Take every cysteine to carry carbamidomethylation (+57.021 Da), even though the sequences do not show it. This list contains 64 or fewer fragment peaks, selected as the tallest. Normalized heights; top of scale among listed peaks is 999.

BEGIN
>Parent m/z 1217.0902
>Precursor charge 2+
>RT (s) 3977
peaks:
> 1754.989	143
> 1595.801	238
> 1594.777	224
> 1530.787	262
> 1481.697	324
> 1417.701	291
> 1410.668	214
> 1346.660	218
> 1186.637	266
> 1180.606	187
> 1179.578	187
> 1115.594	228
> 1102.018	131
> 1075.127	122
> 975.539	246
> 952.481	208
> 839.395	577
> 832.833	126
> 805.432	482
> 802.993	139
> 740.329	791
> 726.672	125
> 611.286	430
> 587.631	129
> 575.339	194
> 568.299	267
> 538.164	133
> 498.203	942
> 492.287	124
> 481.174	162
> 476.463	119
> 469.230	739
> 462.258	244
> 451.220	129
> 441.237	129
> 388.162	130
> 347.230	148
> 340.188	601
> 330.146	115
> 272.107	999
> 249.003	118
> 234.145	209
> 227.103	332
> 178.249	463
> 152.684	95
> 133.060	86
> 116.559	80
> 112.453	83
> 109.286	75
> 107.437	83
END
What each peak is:
ion	m/z
b(2)+	272.107
b(4)+	498.203
b(6)+	740.329
int. PELE	469.230
int. PEL	340.188
b(7)+	839.395
y(7)+	805.432
b(5)+	611.286
int. PE	227.103
y(14)+	1481.697
y(14)-CH4SO+	1417.701
int. PELEV	568.299
y(12)-CH4SO+	1186.637
y(15)-CH4SO+	1530.787
y(9)+	975.539
y(4)+	462.258
y(11)-CH4SO+	1115.594
y(15)+	1594.777
y(13)-CH4SO+	1346.660
y(13)+	1410.668
y(2)+	234.145
b(8)+	952.481
y(5)+	575.339
b(4)-NH3+	481.174
y(3)+	347.230
Proposed peptides:
1. [Delta:H(2)C(2)]-MNPELEVLACAGM[Oxidation]GLTELDLSK 0.90
Mods: an acetaldehyde adduct on the N-terminus and oxidation on M13; Monoisotopic mass: 2432.1637 Da; Error: +0.9 ppm; Bond coverage: 13 of 21

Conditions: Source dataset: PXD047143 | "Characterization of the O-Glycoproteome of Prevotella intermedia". The biological source of the sample is Prevotella intermedia ATCC 25611 = DSM 20706. Sample conditions: strain: ATCC 25611. Digestion: trypsin. The peptides were measured on Orbitrap Fusion Lumos.